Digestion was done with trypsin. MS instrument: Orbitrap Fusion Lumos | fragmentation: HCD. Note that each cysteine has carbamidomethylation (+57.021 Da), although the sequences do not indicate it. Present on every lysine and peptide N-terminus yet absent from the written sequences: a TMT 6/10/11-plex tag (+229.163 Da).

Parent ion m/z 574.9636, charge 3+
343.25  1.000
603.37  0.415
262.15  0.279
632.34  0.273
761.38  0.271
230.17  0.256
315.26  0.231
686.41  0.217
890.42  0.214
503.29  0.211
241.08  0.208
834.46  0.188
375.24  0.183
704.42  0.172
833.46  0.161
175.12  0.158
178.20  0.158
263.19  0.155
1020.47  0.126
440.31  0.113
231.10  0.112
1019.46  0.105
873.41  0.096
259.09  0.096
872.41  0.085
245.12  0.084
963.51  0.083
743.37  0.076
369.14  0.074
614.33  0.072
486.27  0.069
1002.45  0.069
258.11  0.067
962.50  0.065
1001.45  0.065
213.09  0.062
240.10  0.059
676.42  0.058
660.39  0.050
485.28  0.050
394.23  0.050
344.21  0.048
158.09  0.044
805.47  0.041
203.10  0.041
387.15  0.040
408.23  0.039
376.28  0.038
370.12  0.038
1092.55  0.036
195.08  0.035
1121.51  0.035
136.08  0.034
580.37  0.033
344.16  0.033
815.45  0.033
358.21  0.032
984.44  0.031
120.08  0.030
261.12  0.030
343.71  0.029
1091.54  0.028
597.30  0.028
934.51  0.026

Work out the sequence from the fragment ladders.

The neutral mass of the precursor (m/z 574.9636, 3+) is 1721.869 Da.

y series, C-terminal residue first, counted from water plus a proton (19.018):
y1 175.12: +156.10 = R
y2 262.15: +87.03 = S
y3 375.24: +113.09 = L/I
y4 503.29: +128.05 = Q
y5 632.34: +129.05 = E
y6 761.38: +129.04 = E
y7 890.42: +129.04 = E
y8 1019.46: +129.04 = E
Remainder from the last y ion to MH+: 703.42 = residues not identified by this step

b ladder (N-terminus first), start = proton (1.007):
b1 343.25: +342.24 = L/I with the terminal +229.16
b2 440.31: +97.06 = P
b3 603.37: +163.06 = Y
b4 704.42: +101.05 = T
b5 833.46: +129.04 = E
b6 962.50: +129.04 = E
b7 1091.54: +129.04 = E

The matched peptide reads LPYTEEEEQLSR and has a calculated mass of 1721.867 Da. Note that the steps do not separate L from I.

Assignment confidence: high
Explained peaks: 136.08 [immonium Y], 158.09 [y1-NH3], 175.12 [y1], 203.10 [int. TE-CO], 213.09 [int. TE-H2O], 230.17 [intact tag], 231.10 [int. TE], 240.10 [int. EQ-H2O], 241.08 [int. EE-H2O], 245.12 [y2-NH3], 258.11 [int. EQ], 259.09 [int. EE], 261.12 [int. PY], 262.15 [y2], 315.26 [a1], 343.25 [b1], 358.21 [y3-NH3], 369.14 [int. EEQ-H2O], 375.24 [y3], 387.15 [int. EEQ], 440.31 [b2], 485.28 [y4-H2O], 486.27 [y4-NH3], 503.29 [y4], 603.37 [b3], 614.33 [y5-H2O], 632.34 [y5], 676.42 [a4], 686.41 [b4-H2O], 704.42 [b4], 743.37 [y6-H2O], 761.38 [y6], 805.47 [a5], 815.45 [b5-H2O], 833.46 [b5], 872.41 [y7-H2O], 890.42 [y7], 934.51 [a6], 962.50 [b6], 1001.45 [y8-H2O], 1002.45 [y8-H2O iso1], 1019.46 [y8], 1020.47 [y8 iso1], 1091.54 [b7], 1092.55 [b7 iso1]